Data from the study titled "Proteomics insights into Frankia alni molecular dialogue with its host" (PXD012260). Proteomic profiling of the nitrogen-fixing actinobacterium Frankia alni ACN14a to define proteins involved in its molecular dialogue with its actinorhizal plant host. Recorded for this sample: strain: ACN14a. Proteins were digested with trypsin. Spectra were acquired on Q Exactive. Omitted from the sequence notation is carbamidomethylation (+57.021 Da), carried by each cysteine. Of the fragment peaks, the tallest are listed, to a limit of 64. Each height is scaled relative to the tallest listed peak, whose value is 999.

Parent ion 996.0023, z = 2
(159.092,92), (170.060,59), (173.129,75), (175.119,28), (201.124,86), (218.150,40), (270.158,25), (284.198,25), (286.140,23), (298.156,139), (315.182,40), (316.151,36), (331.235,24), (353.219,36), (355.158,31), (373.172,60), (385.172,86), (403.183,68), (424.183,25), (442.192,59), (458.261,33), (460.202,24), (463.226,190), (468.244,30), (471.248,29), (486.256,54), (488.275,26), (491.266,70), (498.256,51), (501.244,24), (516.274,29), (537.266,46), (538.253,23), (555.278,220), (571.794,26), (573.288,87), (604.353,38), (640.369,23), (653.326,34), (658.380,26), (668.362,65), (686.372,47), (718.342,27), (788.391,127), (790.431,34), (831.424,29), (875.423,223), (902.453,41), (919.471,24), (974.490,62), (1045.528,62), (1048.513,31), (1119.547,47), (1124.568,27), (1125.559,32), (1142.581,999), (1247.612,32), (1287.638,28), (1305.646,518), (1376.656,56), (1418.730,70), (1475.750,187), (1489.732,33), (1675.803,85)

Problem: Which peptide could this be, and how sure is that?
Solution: SISDLGIYPAVSPLDSNSR
ID confidence: probable
Other candidates: n/a

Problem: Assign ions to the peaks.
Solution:
- y11, 1142.581
- y12, 1305.646
- y8, 875.423
- b6-18, 555.278
- y4, 463.226
- y14, 1475.750
- y7, 788.391
- b6, 573.288
- b2, 201.124
- b4-18, 385.172
- a2, 173.129
- y13, 1418.730
- b4, 403.183
- b7-18, 668.362
- y10, 1045.528
- y9, 974.490
- internal SDLG, 373.172
- b5-18, 498.256
- b7, 686.372
- internal ISD, 316.151
- y12^2, 653.326
- y11-17, 1125.559
- b8-18, 831.424
- y1, 175.119
- y12-18, 1287.638
- y11-18, 1124.568
- y11^2, 571.794
- a7, 658.380
- internal LGI, 284.198
- internal DLG, 286.140